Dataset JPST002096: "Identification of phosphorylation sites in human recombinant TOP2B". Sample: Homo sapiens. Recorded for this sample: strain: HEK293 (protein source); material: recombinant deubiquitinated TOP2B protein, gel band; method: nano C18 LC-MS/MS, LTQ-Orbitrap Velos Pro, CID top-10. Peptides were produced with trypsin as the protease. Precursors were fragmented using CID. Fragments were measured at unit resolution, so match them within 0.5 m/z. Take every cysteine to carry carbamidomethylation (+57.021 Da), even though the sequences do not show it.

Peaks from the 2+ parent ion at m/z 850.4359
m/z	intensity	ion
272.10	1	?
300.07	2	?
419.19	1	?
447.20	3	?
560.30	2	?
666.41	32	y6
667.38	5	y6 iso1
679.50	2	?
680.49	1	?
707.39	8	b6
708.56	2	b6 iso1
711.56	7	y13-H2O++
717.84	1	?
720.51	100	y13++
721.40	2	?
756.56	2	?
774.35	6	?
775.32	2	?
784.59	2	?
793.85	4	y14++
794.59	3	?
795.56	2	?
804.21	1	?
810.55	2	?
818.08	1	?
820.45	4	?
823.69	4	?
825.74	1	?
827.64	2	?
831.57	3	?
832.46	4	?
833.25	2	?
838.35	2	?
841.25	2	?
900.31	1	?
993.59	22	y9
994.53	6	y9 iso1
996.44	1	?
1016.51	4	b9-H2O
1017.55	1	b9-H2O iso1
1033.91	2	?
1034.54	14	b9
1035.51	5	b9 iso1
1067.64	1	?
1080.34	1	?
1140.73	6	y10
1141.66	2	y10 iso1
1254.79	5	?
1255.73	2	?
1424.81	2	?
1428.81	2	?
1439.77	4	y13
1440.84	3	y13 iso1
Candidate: IFPSDFPTEPPSLPR (confidence 0.99)
Modified residues: none
Chemical formula: C80H118N18O23
Monoisotopic mass: 1698.8617 Da
Error: -2.6 ppm
Share of listed intensity explained: 75%
Backbone bonds with an ion: 5 of 14
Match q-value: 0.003
Neutral mass: 1698.857 Da
Peptide ends: one end was not made by the enzyme
Stretches of unproven order: P3-D5, P7-E9, P10-R15